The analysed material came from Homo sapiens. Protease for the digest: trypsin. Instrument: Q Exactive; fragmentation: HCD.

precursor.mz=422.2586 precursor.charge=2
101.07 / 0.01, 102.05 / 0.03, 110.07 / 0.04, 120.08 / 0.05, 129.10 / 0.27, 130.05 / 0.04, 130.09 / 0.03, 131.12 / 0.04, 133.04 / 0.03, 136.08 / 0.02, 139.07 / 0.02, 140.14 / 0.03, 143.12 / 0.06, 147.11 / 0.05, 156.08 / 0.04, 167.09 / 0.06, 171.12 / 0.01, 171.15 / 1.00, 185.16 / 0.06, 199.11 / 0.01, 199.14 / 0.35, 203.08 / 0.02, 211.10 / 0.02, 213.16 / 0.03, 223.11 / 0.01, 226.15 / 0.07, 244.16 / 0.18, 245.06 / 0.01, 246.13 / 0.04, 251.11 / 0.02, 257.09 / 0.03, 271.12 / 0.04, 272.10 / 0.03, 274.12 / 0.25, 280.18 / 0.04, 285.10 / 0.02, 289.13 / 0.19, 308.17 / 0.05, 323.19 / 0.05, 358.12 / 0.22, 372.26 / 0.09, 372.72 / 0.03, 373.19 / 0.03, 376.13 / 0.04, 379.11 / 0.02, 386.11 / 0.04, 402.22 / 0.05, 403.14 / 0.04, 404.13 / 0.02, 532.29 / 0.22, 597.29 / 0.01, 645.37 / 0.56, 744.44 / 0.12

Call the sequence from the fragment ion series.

Precursor record: m/z 422.2586 | charge 2+ | neutral mass 842.503 Da.

The y series goes from the C-terminus, and its starting value is water plus a proton (19.018):
y1 147.11: +128.09 = K
y2 244.16: +97.05 = P
y3 372.26: +128.10 = K
y4 532.29: +160.03 = C(+57.02)
y5 645.37: +113.08 = L/I
y6 744.44: +99.07 = V
Last y ion to whole peptide (MH+): 99.07 = V

Answer: the peptide is VVIC(cam)KPK, with calculated mass 842.505 Da. Telling L from I takes more than these masses.

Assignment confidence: confident, 99%
Interpreted peaks:
mz,ion
129.10,y1-H2O
130.09,y1-NH3
133.04,imm. C(cam)
147.11,y1
171.15,a2
185.16,int(VI-CO)
199.14,b2
213.16,int(VI)
226.15,y2-H2O
244.16,y2
246.13,int(IC(cam)-CO)
274.12,int(IC(cam))
289.13,int(C(cam)K)
323.19,y5++
372.26,y3
372.72,y6++
373.19,int(VIC(cam))
402.22,int(IC(cam)K)
532.29,y4
645.37,y5
744.44,y6